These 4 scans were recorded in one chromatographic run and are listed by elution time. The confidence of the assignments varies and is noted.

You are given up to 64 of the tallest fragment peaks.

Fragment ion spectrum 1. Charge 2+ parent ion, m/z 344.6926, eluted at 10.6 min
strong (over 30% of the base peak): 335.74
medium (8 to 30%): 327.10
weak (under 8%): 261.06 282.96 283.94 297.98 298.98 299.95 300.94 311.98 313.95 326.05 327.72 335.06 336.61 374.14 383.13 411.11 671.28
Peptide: DRVGGGK (prob. 50%) or something else (prob. 50%)
Explained peaks: 261.06 y_3, 411.11 b_4-NH3, 335.74 p-H2O 2+

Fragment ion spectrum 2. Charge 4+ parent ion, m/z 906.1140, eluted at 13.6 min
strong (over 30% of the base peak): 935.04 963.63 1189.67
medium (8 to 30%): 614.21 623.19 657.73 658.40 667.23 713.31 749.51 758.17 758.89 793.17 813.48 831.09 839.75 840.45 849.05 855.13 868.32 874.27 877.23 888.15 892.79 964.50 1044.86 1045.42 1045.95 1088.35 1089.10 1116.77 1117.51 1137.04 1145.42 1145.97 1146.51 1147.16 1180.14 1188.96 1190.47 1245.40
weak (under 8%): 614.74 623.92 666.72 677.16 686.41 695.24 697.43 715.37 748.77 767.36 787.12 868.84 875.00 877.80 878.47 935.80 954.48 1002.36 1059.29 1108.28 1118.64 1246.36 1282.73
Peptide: GGSGGSHGGGSGFGGESGGSYGGGEEASGSGGGYGGGSGKSSHS (prob. 90%)
Explained peaks: 713.31 y_17 2+, 748.77 y_18 2+, 813.48 y_19 2+, 935.04 y_22 2+, 963.63 y_23 2+, 1044.86 y_24 2+, 1145.42 y_27 2+, 793.17 y_28 3+, 874.27 y_31 3+, 1002.36 b_13, 1059.29 b_14, 1245.40 b_16, 623.19 b_16 2+, 666.72 b_17 2+, 695.24 b_18 2+, 767.36 b_20 2+, 877.23 b_22 2+, 849.05 b_21 2+ or y_30-H2O 3+, 855.13 b_12 or y_30 3+, 1088.35 y_25 2+ or a_15, 1188.96 y_28 2+ or y_43 3+, 1246.36 b_16 13C

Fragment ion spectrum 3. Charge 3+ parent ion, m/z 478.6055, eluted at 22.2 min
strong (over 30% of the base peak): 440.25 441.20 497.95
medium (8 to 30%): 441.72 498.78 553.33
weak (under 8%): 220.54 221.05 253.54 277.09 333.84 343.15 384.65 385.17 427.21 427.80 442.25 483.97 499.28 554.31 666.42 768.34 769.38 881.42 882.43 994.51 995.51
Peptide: IVVQPETQHRAR (prob. 80%) or something else (prob. 20%)
Explained peaks: 768.34 y_6, 994.51 y_8, 497.95 y_8 2+, 440.25 b_4, 666.42 b_6, 769.38 y_6 13C, 995.51 y_8 13C

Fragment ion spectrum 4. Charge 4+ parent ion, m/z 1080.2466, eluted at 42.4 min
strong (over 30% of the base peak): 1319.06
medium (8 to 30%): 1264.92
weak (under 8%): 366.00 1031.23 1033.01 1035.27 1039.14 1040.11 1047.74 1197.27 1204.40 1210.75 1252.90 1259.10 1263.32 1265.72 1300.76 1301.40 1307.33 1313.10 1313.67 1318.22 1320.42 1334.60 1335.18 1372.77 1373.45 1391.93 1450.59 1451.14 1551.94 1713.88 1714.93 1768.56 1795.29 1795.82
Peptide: ATPAEEVEDSNDSSYSEPPDVQQQLNHYQSAALARNNSR (prob. 60%) or something else (prob. 40%)
Explained peaks: 1714.93 y_15, 1319.06 y_23 2+

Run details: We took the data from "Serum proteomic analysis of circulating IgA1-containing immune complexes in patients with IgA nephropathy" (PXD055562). Sample from Homo sapiens. The study asks which serum proteins travel with IgA1 in circulating immune complexes in IgA nephropathy. Serum IgA1 from patients and healthy controls was purified and separated by size exclusion chromatography into three molecular forms: immune complexes, polymeric IgA1 and monomeric IgA1. Each form was proteolytically digested and its proteome profiled by LC-MS. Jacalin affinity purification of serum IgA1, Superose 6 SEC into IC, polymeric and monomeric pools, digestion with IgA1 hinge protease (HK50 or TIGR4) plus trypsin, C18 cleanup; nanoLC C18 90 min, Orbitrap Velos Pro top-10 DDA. The sample: material: blood serum; extract: polymeric IgA1 fraction. Protein digestion was performed with trypsin. Run on LTQ Orbitrap Velos. Fragment masses are of low resolution, good to about 0.5 m/z.